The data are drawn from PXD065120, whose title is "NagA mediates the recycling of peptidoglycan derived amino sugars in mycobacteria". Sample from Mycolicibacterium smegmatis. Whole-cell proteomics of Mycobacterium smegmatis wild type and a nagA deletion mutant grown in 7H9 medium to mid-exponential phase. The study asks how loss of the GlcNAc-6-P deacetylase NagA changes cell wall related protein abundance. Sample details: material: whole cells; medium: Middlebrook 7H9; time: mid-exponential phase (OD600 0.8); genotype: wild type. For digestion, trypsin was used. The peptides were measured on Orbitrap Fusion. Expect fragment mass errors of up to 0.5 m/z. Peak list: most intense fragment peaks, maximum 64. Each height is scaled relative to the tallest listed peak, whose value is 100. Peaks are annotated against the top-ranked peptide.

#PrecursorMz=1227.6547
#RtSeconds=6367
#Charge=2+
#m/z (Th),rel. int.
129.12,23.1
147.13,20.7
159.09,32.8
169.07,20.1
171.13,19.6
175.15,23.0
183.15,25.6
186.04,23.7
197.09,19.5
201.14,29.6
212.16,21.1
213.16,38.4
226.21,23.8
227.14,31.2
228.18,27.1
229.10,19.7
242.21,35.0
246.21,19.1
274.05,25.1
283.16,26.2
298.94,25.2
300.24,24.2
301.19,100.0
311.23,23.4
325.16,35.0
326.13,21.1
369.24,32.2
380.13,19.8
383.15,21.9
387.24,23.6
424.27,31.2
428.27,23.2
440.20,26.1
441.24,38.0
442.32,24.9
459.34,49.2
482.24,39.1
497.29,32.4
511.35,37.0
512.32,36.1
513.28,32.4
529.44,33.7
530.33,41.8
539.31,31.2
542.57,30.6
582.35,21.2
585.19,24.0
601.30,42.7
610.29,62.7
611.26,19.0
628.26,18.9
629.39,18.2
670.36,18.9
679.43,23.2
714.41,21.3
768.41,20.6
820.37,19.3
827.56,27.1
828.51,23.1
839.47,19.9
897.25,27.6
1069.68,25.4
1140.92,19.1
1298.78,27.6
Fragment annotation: y1-H2O+ = 129.12, y1+ = 147.13, a2+ = 159.09, b2-H2O+ = 169.07, y3-H2O+ or b3-NH3+ = 283.16, b3+ = 300.24, y3+ = 301.19, b4+ = 428.27, y5+ = 459.34, b5-H2O+ = 511.35, b5+ = 529.44, y6+ = 530.33, y7+ = 601.30, b6-H2O+ = 610.29, b6+ = 628.26, y8+ = 714.41, y9+ = 827.56
Putative peptide: ADIQTVC[Carbamidomethyl]LGQAASAAAVLLAAGTPGK
Assignment confidence: probable, 90%
Modified residues: carbamidomethylation on C7 | Chemical formula: C105H180N30O35S | Share of listed intensity explained: 33% | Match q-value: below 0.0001 | Protein: ATP-dependent Clp protease proteolytic subunit (clpP, I7GDX1) | Location: 102-127 | Measured neutral mass: 2453.295 Da | Order not fixed by the main ion series: A1-I3, C7-V17, G22-T23, P24-G25